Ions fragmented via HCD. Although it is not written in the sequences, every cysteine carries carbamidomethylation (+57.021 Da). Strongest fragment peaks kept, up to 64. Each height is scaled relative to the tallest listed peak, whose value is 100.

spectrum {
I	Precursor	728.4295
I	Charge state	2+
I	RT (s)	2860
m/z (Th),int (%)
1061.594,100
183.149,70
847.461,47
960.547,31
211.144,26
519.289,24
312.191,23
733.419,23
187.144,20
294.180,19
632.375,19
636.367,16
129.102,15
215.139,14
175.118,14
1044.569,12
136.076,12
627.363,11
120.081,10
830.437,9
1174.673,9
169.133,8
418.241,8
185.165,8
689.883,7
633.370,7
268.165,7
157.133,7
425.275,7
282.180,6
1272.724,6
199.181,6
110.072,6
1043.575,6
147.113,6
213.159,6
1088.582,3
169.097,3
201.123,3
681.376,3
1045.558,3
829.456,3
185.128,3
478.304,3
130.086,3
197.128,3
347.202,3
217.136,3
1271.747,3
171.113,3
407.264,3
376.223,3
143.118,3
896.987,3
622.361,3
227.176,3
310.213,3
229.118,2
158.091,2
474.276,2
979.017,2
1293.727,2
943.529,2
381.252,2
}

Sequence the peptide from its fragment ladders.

The precursor m/z of 728.4295 at charge 2+ translates to a neutral mass of 1454.844 Da.

y series (read from the C-terminus; start 19.018, water plus a proton):
y1 175.118: +156.100 = R
y3 347.202: +172.084 = a gap that fits A + T (order open)
y4 418.241: +71.039 = A
y5 519.289: +101.048 = T
y6 632.375: +113.086 = L/I
y7 733.419: +101.044 = T
y8 847.461: +114.042 = N
y9 960.547: +113.086 = L/I
y10 1061.594: +101.047 = T
y11 1174.673: +113.079 = L/I
Spacing between the final y ion and MH+: 281.18 = residues not identified by this step

b-ion ladder, read starting at the N-terminus, from a single proton (1.007):
b2 185.128: +184.121 = a gap that fits A + L/I (order open)
b3 282.180: +97.052 = P

What the steps support is [gap 184.121]PLTLNTLTA[gap 172.084]R; they leave the rest open. Any L could be I.

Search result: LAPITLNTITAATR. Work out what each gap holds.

184.121 = LA (calculated 184.121)
172.084 = AT (calculated 172.085)
Whole peptide: calculated 1454.846 Da, measured 1454.844.

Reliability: 99%
Annotation: 1061.594 -> y10; 183.149 -> int PI-CO; 847.461 -> y8; 960.547 -> y9; 211.144 -> int PI; 519.289 -> y5; 312.191 -> int PIT; 733.419 -> y7; 187.144 -> int IT-CO; 294.180 -> int PIT-H2O; 632.375 -> y6; 636.367 -> y12 2+; 215.139 -> int IT; 175.118 -> y1; 1044.569 -> y10-NH3; 627.363 -> y12-H2O 2+; 830.437 -> y8-NH3; 1174.673 -> y11; 418.241 -> y4; 157.133 -> a2; 425.275 -> int PITL; 282.180 -> b3; 1043.575 -> y10-H2O; 169.097 -> int AP; 829.456 -> y8-H2O; 185.128 -> b2; 478.304 -> b5-H2O; 197.128 -> int IT-H2O; 347.202 -> y3; 1271.747 -> y12; 158.091 -> y1-NH3; 943.529 -> y9-NH3